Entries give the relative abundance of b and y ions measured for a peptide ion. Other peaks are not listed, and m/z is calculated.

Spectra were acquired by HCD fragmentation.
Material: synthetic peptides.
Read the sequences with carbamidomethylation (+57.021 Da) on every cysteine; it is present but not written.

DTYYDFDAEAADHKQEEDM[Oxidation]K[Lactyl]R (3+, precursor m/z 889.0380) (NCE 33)
* picco 175.119: 999 [y1]
* picco 217.082: 766 [b2]
* picco 380.145: 284 [b3]
* picco 522.270: 419 [y3]
* picco 637.297: 150 [y4]
* picco 644.801: 434 [y9 2+]
* picco 766.340: 170 [y5]
* picco 773.352: 254 [y12 2+]
* picco 837.873: 314 [y13 2+]
* picco 873.392: 579 [y14 2+]
* picco 895.383: 271 [y6]
* picco 930.905: 306 [y15 2+]
* picco 1004.439: 605 [y16 2+]
* picco 1023.441: 425 [y7]
* picco 1061.953: 718 [y17 2+]
* picco 1143.484: 480 [y18 2+]
* picco 1151.536: 360 [y8]
* picco 1288.595: 352 [y9]
* picco 1403.622: 242 [y10]

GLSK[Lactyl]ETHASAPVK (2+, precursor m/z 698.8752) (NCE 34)
* picco 147.113: 696 [y1]
* picco 171.113: 389 [b2]
* picco 246.181: 127 [y2]
* picco 258.145: 160 [b3]
* picco 343.234: 999 [y3]
* picco 405.727: 104 [y8 2+]
* picco 414.271: 305 [y4]
* picco 501.303: 409 [y5]
* picco 570.306: 290 [y10 2+]
* picco 572.340: 376 [y6]
* picco 587.304: 82 [b5]
* picco 613.822: 621 [y11 2+]
* picco 670.364: 99 [y12 2+]
* picco 709.399: 417 [y7]
* picco 810.447: 546 [y8]
* picco 825.410: 206 [b7]
* picco 896.447: 197 [b8]
* picco 939.489: 768 [y9]
* picco 983.479: 273 [b9]
* picco 1054.516: 575 [b10]
* picco 1139.605: 189 [y10]
* picco 1226.638: 367 [y11]
* picco 1250.638: 107 [b12]

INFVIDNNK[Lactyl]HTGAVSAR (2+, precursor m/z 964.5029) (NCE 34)
* picco 175.119: 162 [y1]
* picco 228.134: 999 [b2]
* picco 246.156: 59 [y2]
* picco 333.188: 200 [y3]
* picco 375.203: 777 [b3]
* picco 399.714: 12 [y8 2+]
* picco 432.257: 91 [y4]
* picco 474.271: 165 [b4]
* picco 499.773: 13 [y9 2+]
* picco 503.294: 59 [y5]
* picco 556.794: 12 [y10 2+]
* picco 560.315: 293 [y6]
* picco 587.355: 18 [b5]
* picco 613.815: 42 [y11 2+]
* picco 661.363: 396 [y7]
* picco 671.329: 64 [y12 2+]
* picco 727.871: 59 [y13 2+]
* picco 777.405: 49 [y14 2+]
* picco 798.412: 440 [b14 2+]
* picco 798.422: 440 [y8]
* picco 850.939: 37 [y15 2+]
* picco 907.961: 27 [y16 2+]
* picco 930.468: 13 [b8]
* picco 998.538: 183 [y9]
* picco 1112.581: 160 [y10]
* picco 1130.584: 20 [b9]
* picco 1226.624: 351 [y11]
* picco 1267.643: 28 [b10]
* picco 1341.651: 571 [y12]
* picco 1368.691: 21 [b11]
* picco 1425.712: 15 [b12]
* picco 1454.735: 493 [y13]
* picco 1553.803: 120 [y14]
* picco 1700.871: 29 [y15]

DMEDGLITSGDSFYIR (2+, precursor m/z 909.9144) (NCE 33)
* picco 175.119: 303 [y1]
* picco 247.075: 143 [b2]
* picco 288.203: 76 [y2]
* picco 376.117: 83 [b3]
* picco 451.266: 50 [y3]
* picco 491.144: 35 [b4]
* picco 548.166: 120 [b5]
* picco 598.335: 27 [y4]
* picco 661.250: 159 [b6]
* picco 685.367: 376 [y5]
* picco 800.394: 42 [y6]
* picco 857.415: 236 [y7]
* picco 944.447: 361 [y8]
* picco 1045.495: 999 [y9]
* picco 1158.579: 674 [y10]
* picco 1271.663: 70 [y11]
* picco 1328.684: 135 [y12]
* picco 1443.711: 95 [y13]
* picco 1572.754: 26 [y14]

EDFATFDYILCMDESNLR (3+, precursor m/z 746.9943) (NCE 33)
* picco 175.119: 376 [y1]
* picco 245.077: 153 [b2]
* picco 288.203: 81 [y2]
* picco 392.145: 92 [b3]
* picco 402.246: 51 [y3]
* picco 463.182: 60 [b4]
* picco 489.278: 285 [y4]
* picco 512.713: 54 [y8 2+]
* picco 564.230: 58 [b5]
* picco 618.321: 532 [y5]
* picco 733.348: 717 [y6]
* picco 826.325: 113 [b7]
* picco 864.388: 739 [y7]
* picco 989.389: 90 [b8]
* picco 1024.419: 999 [y8]
* picco 1102.473: 70 [b9]
* picco 1137.503: 713 [y9]
* picco 1215.557: 21 [b10]
* picco 1250.587: 81 [y10]
* picco 1528.677: 35 [y12]

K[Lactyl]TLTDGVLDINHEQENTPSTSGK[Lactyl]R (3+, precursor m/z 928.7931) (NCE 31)
* picco 175.119: 999 [y1]
* picco 302.171: 841 [b2]
* picco 375.235: 167 [y2]
* picco 402.714: 26 [y7 2+]
* picco 415.255: 130 [b3]
* picco 432.257: 88 [y3]
* picco 516.303: 190 [b4]
* picco 519.289: 122 [y4]
* picco 631.330: 259 [b5]
* picco 707.368: 126 [y6]
* picco 771.861: 132 [y13 2+]
* picco 804.421: 677 [y7]
* picco 818.912: 21 [b14 2+]
* picco 828.882: 14 [y14 2+]
* picco 885.424: 366 [y15 2+]
* picco 905.469: 246 [y8]
* picco 942.938: 112 [y16 2+]
* picco 999.480: 97 [y17 2+]
* picco 1019.512: 95 [y9]
* picco 1077.525: 573 [y19 2+]
* picco 1133.545: 294 [b20 2+]
* picco 1135.038: 96 [y20 2+]
* picco 1148.554: 15 [y10]
* picco 1185.562: 582 [y21 2+]
* picco 1242.104: 505 [y22 2+]
* picco 1276.613: 250 [y11]
* picco 1292.628: 52 [y23 2+]
* picco 1305.630: 25 [b23 2+]
* picco 1542.714: 25 [y13]